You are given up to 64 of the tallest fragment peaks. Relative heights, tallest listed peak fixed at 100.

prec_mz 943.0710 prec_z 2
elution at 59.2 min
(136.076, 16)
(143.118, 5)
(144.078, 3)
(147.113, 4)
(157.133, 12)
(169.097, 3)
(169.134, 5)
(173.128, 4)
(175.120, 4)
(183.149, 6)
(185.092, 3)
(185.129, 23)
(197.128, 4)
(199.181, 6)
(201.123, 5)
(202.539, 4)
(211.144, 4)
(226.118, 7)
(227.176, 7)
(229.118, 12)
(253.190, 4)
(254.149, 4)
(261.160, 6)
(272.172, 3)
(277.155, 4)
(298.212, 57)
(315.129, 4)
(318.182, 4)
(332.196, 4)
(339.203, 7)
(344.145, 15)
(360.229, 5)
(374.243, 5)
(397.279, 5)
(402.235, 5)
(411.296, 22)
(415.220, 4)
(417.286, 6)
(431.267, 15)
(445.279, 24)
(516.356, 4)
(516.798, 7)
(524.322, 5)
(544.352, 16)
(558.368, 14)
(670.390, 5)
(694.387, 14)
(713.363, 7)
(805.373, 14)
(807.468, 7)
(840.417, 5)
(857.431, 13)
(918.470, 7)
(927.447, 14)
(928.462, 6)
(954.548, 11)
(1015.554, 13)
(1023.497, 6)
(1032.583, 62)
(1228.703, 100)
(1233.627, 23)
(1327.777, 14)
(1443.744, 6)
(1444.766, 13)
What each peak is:
  147.11 y1 +K
  694.39 y5
  807.47 y6 +L
  1032.58 y8 +PQ
  516.80 y8++
  1228.70 y10 +PV
  1327.78 y11 +V
  185.13 b2 +AI
  298.21 b3 +I
  411.30 b4 +I
  558.37 b5 +F
  1015.55 y8-NH3
  157.13 a2
  169.13 int. VP-CO
  197.13 int. VP
  199.18 int. II-CO
  226.12 int. PQ
  227.18 int. II
  261.16 int. IF
  339.20 int. PQL
  360.23 int. IFV
  374.24 int. IIF
  524.32 int. PQLK(cam)
Proposed peptide: AIIIFVPVPQLK(cam)SFQK
Confidence: tentative
Neutral mass: 1884.127 Da

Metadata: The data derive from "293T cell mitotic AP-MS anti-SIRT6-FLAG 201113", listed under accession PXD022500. The biological material was derived from Homo sapiens. Experimental condition: strain: HEK293T; material: cells; treatment: paclitaxel (mitotic arrest); time: mitosis; medium: DMEM with 10% fetal bovine serum; extract: anti-FLAG immunoprecipitation, in-gel digest. Protein digestion was performed with trypsin. The peptide ions were fragmented by HCD; the mass spectrometer was Q Exactive HF.